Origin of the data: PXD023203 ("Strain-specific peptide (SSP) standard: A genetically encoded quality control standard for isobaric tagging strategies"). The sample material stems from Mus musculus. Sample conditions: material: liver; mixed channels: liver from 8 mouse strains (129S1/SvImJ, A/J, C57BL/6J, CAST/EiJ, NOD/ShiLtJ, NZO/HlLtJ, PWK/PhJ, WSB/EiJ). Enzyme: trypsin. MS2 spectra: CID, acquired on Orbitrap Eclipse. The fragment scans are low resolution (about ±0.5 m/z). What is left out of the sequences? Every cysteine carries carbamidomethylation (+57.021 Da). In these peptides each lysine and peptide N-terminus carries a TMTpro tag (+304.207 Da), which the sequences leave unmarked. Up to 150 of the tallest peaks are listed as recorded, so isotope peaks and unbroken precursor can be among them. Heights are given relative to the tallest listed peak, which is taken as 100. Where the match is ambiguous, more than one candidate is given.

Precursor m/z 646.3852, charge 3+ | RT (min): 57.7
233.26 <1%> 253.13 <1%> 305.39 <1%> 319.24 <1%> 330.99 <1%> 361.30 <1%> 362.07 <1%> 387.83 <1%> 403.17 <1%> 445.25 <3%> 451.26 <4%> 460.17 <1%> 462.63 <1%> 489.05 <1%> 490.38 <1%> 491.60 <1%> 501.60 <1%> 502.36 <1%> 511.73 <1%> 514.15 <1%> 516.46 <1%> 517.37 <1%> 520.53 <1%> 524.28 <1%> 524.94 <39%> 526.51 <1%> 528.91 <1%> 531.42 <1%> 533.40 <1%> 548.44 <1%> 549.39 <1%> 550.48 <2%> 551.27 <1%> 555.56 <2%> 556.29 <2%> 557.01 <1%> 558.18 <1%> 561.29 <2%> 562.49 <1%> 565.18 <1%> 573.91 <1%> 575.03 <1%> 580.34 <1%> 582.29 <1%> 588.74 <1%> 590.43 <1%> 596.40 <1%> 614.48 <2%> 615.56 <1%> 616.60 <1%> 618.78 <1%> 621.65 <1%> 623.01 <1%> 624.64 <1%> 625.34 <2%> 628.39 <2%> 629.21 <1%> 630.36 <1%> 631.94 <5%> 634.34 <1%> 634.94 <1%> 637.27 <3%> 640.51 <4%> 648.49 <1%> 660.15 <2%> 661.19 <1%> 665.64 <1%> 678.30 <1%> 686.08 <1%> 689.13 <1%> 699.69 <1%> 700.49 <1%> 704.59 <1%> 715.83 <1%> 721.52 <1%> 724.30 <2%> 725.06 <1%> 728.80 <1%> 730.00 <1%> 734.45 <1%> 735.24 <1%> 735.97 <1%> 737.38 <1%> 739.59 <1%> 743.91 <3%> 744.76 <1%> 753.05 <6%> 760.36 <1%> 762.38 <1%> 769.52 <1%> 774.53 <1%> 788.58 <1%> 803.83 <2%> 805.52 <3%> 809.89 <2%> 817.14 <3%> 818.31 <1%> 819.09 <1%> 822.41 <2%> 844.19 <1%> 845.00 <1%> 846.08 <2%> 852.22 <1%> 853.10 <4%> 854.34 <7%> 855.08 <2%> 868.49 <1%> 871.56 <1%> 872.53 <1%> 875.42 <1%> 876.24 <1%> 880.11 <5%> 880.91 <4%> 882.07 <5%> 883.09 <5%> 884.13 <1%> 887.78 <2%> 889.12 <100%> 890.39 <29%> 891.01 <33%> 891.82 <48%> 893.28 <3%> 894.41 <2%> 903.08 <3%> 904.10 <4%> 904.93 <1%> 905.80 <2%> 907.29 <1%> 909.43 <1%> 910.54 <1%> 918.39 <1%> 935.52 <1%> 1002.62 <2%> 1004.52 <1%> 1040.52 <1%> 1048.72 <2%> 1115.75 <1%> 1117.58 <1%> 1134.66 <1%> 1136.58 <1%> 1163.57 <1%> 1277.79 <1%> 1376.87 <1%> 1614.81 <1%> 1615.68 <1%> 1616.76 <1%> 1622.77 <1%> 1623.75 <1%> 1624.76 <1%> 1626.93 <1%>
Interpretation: GQAVNDLITNRK, 99%
PTMs: only the fixed ones
Molecular formula: C71[13C]14H147N21[15N]4O25
Calculated monoisotopic mass: 1936.1351 Da
Precursor mass error: -0.7 ppm
Matched intensity: 37%
Cleavages seen: 5 of 11
Source protein: Carboxylesterase 1F (Ces1f, Q91WU0)
Precursor neutral mass: 1936.134 Da
Annotated peaks:
  445.25 b6²⁺
  451.26 y1
  524.94 y6²⁺
  561.29 b3
  640.51 precursor-H2O³⁺
  724.30 y10²⁺
  743.91 b11²⁺
  805.52 y4-NH3
  822.41 y4
  889.12 b6
  1048.72 y6